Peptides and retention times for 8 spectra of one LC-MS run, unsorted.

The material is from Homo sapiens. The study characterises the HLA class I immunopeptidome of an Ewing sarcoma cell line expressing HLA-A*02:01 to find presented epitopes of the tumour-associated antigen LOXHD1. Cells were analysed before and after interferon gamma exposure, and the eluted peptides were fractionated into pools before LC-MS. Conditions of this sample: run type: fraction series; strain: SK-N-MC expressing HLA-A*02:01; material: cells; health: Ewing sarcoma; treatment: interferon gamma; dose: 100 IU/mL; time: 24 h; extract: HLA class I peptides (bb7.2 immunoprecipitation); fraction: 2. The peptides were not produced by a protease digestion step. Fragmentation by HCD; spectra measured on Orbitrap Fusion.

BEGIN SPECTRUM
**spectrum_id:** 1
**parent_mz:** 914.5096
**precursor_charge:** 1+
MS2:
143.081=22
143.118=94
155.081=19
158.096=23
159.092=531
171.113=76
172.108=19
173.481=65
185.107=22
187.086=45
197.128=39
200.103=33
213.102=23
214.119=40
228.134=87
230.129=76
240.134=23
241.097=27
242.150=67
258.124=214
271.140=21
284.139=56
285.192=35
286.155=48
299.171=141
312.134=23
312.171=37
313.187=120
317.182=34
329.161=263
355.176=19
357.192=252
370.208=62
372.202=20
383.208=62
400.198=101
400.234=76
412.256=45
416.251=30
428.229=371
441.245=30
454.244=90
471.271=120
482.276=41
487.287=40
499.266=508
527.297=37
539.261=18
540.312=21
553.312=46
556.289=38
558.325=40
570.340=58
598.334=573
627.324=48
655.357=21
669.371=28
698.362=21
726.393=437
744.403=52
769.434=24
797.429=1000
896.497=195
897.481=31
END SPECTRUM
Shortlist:
* AVWAAVQAV [confident]
Ions assigned:
| m/z | ion |
|---|---|
| 143.081 | internal-AA |
| 143.118 | a2 |
| 159.092 | W immonium |
| 171.113 | b2 |
| 172.108 | internal-QA-28 |
| 200.103 | internal-QA |
| 228.134 | internal-VQ |
| 230.129 | internal-WA-28 |
| 242.150 | internal-AAV |
| 258.124 | internal-WA |
| 286.155 | internal-VW |
| 299.171 | y3-18 |
| 317.182 | y3 |
| 329.161 | internal-WAA |
| 357.192 | b3 |
| 370.208 | internal-AAVQ |
| 400.234 | a4 |
| 416.251 | y4 |
| 428.229 | b4 |
| 471.271 | a5 |
| 487.287 | y5 |
| 499.266 | b5 |
| 558.325 | y6 |
| 570.340 | a6 |
| 598.334 | b6 |
| 726.393 | b7 |
| 744.403 | y7 |
| 769.434 | a8 |
| 797.429 | b8 |
| 896.497 | prec-18 |
| 897.481 | prec-17 |
Eluted at 78.7 min

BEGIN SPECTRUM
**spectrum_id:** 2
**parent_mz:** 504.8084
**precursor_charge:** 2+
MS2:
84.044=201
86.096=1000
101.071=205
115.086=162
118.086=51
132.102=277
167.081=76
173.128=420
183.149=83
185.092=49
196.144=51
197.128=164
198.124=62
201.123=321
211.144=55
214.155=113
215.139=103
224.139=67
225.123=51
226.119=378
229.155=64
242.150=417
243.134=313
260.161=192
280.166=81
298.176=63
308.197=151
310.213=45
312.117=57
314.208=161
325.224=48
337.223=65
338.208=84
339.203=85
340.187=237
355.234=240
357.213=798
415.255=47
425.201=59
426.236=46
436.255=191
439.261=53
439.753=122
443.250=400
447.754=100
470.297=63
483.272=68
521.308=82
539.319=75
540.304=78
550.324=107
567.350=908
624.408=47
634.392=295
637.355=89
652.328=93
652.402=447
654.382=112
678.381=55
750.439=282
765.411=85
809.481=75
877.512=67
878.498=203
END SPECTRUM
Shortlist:
* QLLPSIPQL [confident]
Ions assigned:
| m/z | ion |
|---|---|
| 84.044 | Q-17 immonium |
| 86.096 | L/I immonium |
| 101.071 | a1 |
| 132.102 | y1 |
| 167.081 | internal-PS-18 |
| 183.149 | internal-LP-28 |
| 185.092 | internal-PS |
| 198.124 | internal-PQ-28 |
| 211.144 | internal-LP |
| 214.155 | a2 |
| 224.139 | b2-18 |
| 225.123 | b2-17 |
| 226.119 | internal-PQ |
| 242.150 | b2 |
| 243.134 | y2-17 |
| 260.161 | y2 |
| 280.166 | internal-LPS-18 |
| 298.176 | internal-LPS |
| 337.223 | b3-18 |
| 338.208 | b3-17 |
| 339.203 | y3-18 |
| 340.187 | y3-17 |
| 355.234 | b3 |
| 357.213 | y3 |
| 426.236 | internal-SIPQ |
| 470.297 | y4 |
| 521.308 | b5-18 |
| 539.319 | b5 |
| 540.304 | y5-17 |
| 624.408 | a6 |
| 634.392 | b6-18 |
| 637.355 | y6-17 |
| 652.402 | b6 |
| 654.382 | y6 |
| 750.439 | y7-17 |
| 877.512 | b8 |
Probable co-eluting peptide: SLLEPPLQL, charge 2, m/z 505.30; its peaks: b2 201.123, b3 314.208, b4 443.250, y5 567.350, y7 809.481, b8 878.498
Eluted at 100.9 min

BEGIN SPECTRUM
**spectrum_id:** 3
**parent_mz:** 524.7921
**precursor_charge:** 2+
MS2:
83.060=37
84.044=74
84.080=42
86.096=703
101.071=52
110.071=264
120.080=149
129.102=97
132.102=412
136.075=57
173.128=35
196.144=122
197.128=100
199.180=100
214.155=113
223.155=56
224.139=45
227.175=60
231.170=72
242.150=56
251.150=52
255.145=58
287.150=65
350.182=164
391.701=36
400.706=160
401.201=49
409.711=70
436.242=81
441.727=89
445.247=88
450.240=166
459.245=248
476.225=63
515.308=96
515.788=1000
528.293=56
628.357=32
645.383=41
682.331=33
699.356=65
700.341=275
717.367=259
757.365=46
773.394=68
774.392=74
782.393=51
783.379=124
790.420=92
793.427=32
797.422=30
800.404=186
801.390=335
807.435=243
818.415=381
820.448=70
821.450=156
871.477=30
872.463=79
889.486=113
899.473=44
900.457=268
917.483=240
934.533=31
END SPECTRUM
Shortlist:
* QLFRGDTVL [confident]
Ions assigned:
| m/z | ion |
|---|---|
| 84.044 | Q-17 immonium |
| 86.096 | L/I immonium |
| 101.071 | a1 |
| 120.080 | F immonium |
| 132.102 | y1 |
| 214.155 | a2 |
| 224.139 | b2-18 |
| 231.170 | y2 |
| 242.150 | b2 |
| 350.182 | b6-18(2+) |
| 400.706 | b7-18(2+) |
| 401.201 | b7-17(2+) |
| 409.711 | b7(2+) |
| 450.240 | b8-18(2+) |
| 459.245 | b8(2+) |
| 476.225 | internal-FRGD |
| 515.788 | prec-18(2+) |
| 528.293 | b4-17 |
| 699.356 | b6-18 |
| 700.341 | b6-17 |
| 717.367 | b6 |
| 790.420 | a7 |
| 800.404 | b7-18 |
| 801.390 | b7-17 |
| 807.435 | y7 |
| 818.415 | b7 |
| 889.486 | a8 |
| 899.473 | b8-18 |
| 900.457 | b8-17 |
| 917.483 | b8 |
Eluted at 64.7 min

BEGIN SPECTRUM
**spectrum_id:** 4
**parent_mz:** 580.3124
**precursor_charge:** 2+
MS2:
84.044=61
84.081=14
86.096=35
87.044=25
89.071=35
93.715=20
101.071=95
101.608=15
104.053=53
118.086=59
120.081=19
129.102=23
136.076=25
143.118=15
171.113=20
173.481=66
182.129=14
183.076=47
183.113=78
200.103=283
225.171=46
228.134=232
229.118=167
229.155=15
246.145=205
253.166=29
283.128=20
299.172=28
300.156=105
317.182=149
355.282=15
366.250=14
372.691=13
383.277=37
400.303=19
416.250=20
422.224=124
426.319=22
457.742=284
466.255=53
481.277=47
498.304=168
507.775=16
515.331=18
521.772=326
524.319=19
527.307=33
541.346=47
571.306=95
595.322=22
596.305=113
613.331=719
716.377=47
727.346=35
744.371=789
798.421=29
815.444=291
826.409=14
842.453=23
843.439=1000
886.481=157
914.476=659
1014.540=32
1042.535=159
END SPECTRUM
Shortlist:
* RLIDDMVAQV [confident]
Ions assigned:
| m/z | ion |
|---|---|
| 84.044 | Q-17 immonium |
| 86.096 | L/I immonium |
| 101.071 | Q immonium |
| 104.053 | M immonium |
| 118.086 | y1 |
| 143.118 | internal-VA-28 |
| 171.113 | internal-VA |
| 200.103 | internal-AQ |
| 228.134 | y2-18 |
| 229.118 | y2-17 |
| 246.145 | y2 |
| 253.166 | b2-17 |
| 299.172 | y3-18 |
| 300.156 | y3-17 |
| 317.182 | y3 |
| 355.282 | a3 |
| 366.250 | b3-17 |
| 372.691 | b6(2+) |
| 383.277 | b3 |
| 416.250 | y4 |
| 422.224 | b7(2+) |
| 457.742 | b8(2+) |
| 481.277 | b4-17 |
| 498.304 | b4 |
| 521.772 | b9(2+) |
| 571.306 | prec-18(2+) |
| 595.322 | b5-18 |
| 596.305 | b5-17 |
| 613.331 | b5 |
| 716.377 | a6 |
| 727.346 | b6-17 |
| 744.371 | b6 |
| 815.444 | a7 |
| 826.409 | b7-17 |
| 843.439 | b7 |
| 886.481 | a8 |
| 914.476 | b8 |
| 1014.540 | a9 |
| 1042.535 | b9 |
Eluted at 74.2 min

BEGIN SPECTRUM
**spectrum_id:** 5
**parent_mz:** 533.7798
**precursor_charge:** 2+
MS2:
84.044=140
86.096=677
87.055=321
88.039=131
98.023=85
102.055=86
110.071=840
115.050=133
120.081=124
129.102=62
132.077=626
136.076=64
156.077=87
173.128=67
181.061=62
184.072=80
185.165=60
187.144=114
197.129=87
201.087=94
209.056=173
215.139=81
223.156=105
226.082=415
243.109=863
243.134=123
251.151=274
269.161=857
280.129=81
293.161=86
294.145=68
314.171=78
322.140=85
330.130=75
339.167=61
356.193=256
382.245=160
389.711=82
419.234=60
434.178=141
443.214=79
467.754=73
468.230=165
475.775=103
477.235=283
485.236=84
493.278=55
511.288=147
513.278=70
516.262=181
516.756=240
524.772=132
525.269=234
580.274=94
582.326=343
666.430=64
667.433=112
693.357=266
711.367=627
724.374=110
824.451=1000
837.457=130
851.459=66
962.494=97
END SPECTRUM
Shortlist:
* NQLEAEIHL [confident]
Ions assigned:
| m/z | ion |
|---|---|
| 84.044 | E-18 immonium |
| 86.096 | L/I immonium |
| 87.055 | a1 |
| 102.055 | E immonium |
| 110.071 | H immonium |
| 201.087 | internal-EA |
| 215.139 | internal-LE-28 |
| 226.082 | b2-17 |
| 243.109 | b2 |
| 243.134 | internal-LE |
| 251.151 | y2-18 |
| 269.161 | y2 |
| 314.171 | internal-LEA |
| 330.130 | internal-EAE |
| 339.167 | b3-17 |
| 356.193 | b3 |
| 382.245 | y3 |
| 443.214 | internal-LEAE |
| 467.754 | y8-18(2+) |
| 468.230 | b8(2+) |
| 485.236 | b4 |
| 493.278 | y4-18 |
| 511.288 | y4 |
| 524.772 | prec-18(2+) |
| 525.269 | prec-17(2+) |
| 582.326 | y5 |
| 693.357 | y6-18 |
| 711.367 | y6 |
| 824.451 | y7 |
Eluted at 64.9 min

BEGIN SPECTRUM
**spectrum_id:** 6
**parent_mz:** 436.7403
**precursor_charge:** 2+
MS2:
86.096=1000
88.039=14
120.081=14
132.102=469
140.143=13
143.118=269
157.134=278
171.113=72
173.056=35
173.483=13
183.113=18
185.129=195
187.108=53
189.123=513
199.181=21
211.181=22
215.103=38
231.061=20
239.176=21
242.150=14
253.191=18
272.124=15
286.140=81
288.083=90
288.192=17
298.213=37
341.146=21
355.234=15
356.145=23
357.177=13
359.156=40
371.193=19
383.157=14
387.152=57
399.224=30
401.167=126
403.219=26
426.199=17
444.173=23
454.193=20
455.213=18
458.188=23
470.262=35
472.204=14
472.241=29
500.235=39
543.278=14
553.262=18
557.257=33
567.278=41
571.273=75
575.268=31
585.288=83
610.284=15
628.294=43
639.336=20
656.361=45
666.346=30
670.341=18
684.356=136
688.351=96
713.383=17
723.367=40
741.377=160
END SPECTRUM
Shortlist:
* ALIGDDVGL [confident]
Ions assigned:
| m/z | ion |
|---|---|
| 86.096 | L/I immonium |
| 88.039 | D immonium |
| 132.102 | y1 |
| 157.134 | a2 |
| 171.113 | y2-18 |
| 173.056 | internal-GD |
| 185.129 | b2 |
| 187.108 | internal-DV-28 |
| 189.123 | y2 |
| 215.103 | internal-DV |
| 231.061 | internal-DD |
| 272.124 | internal-DVG |
| 286.140 | internal-IGD |
| 288.083 | internal-GDD |
| 288.192 | y3 |
| 298.213 | b3 |
| 355.234 | b4 |
| 387.152 | internal-GDDV |
| 399.224 | internal-LIGD |
| 401.167 | internal-IGDD |
| 403.219 | y4 |
| 470.262 | b5 |
| 500.235 | y5-18 |
| 557.257 | y6-18 |
| 567.278 | b6-18 |
| 575.268 | y6 |
| 585.288 | b6 |
| 656.361 | a7 |
| 666.346 | b7-18 |
| 670.341 | y7-18 |
| 684.356 | b7 |
| 688.351 | y7 |
| 713.383 | a8 |
| 723.367 | b8-18 |
| 741.377 | b8 |
Eluted at 82.8 min

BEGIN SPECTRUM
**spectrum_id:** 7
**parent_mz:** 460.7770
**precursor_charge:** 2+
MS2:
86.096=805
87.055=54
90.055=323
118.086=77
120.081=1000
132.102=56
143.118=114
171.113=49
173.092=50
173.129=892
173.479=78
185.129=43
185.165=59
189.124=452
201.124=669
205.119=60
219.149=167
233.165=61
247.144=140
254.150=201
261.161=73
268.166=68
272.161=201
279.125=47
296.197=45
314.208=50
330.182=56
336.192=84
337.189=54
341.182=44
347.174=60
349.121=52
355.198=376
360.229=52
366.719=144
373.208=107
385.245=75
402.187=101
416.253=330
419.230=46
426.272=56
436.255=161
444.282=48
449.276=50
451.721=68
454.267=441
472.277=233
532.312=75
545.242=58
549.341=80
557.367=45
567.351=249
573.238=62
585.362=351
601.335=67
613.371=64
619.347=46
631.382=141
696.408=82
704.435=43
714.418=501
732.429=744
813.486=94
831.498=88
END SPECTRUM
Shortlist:
* SLATVIFVA [confident]
Ions assigned:
| m/z | ion |
|---|---|
| 86.096 | L/I immonium |
| 90.055 | y1 |
| 120.081 | F immonium |
| 171.113 | y2-18 |
| 173.092 | internal-AT |
| 173.129 | a2 |
| 185.129 | internal-LA |
| 189.124 | y2 |
| 201.124 | b2 |
| 219.149 | internal-FV-28 |
| 233.165 | internal-IF-28 |
| 247.144 | internal-FV |
| 254.150 | b3-18 |
| 261.161 | internal-IF |
| 272.161 | b3 |
| 296.197 | internal-TVI-18 |
| 314.208 | internal-TVI |
| 336.192 | y3 |
| 355.198 | b4-18 |
| 360.229 | internal-VIF |
| 373.208 | b4 |
| 385.245 | internal-LATV |
| 444.282 | a5 |
| 449.276 | y4 |
| 454.267 | b5-18 |
| 472.277 | b5 |
| 557.367 | a6 |
| 567.351 | b6-18 |
| 585.362 | b6 |
| 631.382 | y6-18 |
| 704.435 | a7 |
| 714.418 | b7-18 |
| 732.429 | b7 |
| 813.486 | b8-18 |
| 831.498 | b8 |
Eluted at 98.8 min

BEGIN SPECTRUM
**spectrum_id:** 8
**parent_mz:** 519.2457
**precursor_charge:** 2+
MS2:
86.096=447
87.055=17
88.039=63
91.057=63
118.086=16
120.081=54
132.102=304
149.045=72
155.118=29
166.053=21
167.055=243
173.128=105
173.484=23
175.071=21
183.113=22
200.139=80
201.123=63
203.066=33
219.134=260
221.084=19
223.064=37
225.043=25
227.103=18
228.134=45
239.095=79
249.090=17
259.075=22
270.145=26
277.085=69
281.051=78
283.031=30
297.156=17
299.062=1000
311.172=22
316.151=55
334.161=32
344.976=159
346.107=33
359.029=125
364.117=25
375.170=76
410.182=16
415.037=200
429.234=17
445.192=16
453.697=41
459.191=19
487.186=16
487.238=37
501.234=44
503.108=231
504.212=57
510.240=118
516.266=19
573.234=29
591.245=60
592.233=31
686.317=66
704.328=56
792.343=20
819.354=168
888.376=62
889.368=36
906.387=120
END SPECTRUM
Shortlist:
* NLM(ox)ESLDSL [confident]
Ions assigned:
| m/z | ion |
|---|---|
| 86.096 | L/I immonium |
| 87.055 | a1 |
| 88.039 | D immonium |
| 132.102 | y1 |
| 175.071 | internal-DS-28 |
| 200.139 | a2 |
| 201.123 | y2-18 |
| 203.066 | internal-DS |
| 219.134 | y2 |
| 228.134 | b2 |
| 249.090 | internal-M(ox)E-28 |
| 259.075 | internal-M(ox)E-18 |
| 277.085 | internal-M(ox)E |
| 311.172 | b3-64 |
| 316.151 | y3-18 |
| 334.161 | y3 |
| 346.107 | internal-M(ox)ES-18 |
| 364.117 | internal-M(ox)ES |
| 375.170 | b3 |
| 429.234 | y4-18 |
| 445.192 | internal-ESLD |
| 487.186 | b4-17 |
| 504.212 | b4 |
| 510.240 | prec-18(2+) |
| 516.266 | y5-18 |
| 573.234 | b5-18 |
| 591.245 | b5 |
| 686.317 | b6-18 |
| 704.328 | b6 |
| 792.343 | y7-18 |
| 819.354 | b7 |
| 888.376 | b8-18 |
| 889.368 | b8-17 |
| 906.387 | b8 |
Eluted at 77.7 min